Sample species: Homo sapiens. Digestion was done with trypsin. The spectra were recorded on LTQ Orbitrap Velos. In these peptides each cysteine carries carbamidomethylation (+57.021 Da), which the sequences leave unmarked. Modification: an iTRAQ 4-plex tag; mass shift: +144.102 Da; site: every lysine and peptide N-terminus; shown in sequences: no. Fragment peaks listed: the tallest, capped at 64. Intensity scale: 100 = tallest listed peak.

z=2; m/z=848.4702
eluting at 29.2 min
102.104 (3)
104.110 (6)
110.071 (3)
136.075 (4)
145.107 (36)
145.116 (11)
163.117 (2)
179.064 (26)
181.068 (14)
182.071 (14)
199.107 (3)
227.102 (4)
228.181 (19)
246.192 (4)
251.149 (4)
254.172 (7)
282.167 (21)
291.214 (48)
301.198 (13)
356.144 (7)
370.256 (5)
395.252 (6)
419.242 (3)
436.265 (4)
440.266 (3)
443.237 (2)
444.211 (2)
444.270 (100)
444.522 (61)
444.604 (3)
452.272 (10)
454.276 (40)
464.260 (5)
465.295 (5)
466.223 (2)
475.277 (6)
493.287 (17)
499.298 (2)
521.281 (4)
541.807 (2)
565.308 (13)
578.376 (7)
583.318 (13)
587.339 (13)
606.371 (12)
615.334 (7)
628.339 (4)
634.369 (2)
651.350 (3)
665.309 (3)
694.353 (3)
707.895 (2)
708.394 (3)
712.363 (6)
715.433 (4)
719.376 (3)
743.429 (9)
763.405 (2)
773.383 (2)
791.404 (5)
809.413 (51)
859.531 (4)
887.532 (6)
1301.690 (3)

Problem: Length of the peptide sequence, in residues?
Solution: The peptide has 10 residues.

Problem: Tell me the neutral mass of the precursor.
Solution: Mass (neutral) 1694.926 Da, computed as (m/z − 1.00728) × 2.

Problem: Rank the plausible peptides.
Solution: HLGYKPEEYK
Confidence: 99%
Other possibilities: none found

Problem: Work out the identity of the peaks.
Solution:
444.270  b5++
809.413  y5+
291.214  y1+
454.276  y2+
145.107  tag ion
282.167  b1+
493.287  internal-GYK
583.318  y3+
587.339  a4+
565.308  y3-H2O+
606.371  internal-LGYK
452.272  b3+
615.334  b4+
356.144  internal-PEE
254.172  a1+
712.363  y4+
395.252  b2+
887.532  b5+
791.404  y5-H2O+
370.256  internal-KP
859.531  a5+
628.339  internal-KPEE
227.102  internal-PE
136.075  imm. Y
436.265  y2-H2O+
1301.690  y8+
651.350  y8++
110.071  imm. H
708.394  y9++ M+1
694.353  y4-H2O+
199.107  internal-PE-CO
707.895  y9++
499.298  internal-KPE

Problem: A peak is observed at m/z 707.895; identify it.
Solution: The peak at m/z 707.895 is assigned to y9++, which represents the last 9 residues (LGYKPEEYK), charge 2+.

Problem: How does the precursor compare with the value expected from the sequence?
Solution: With a calculated m/z of 848.4751, the error comes to -5.8 ppm.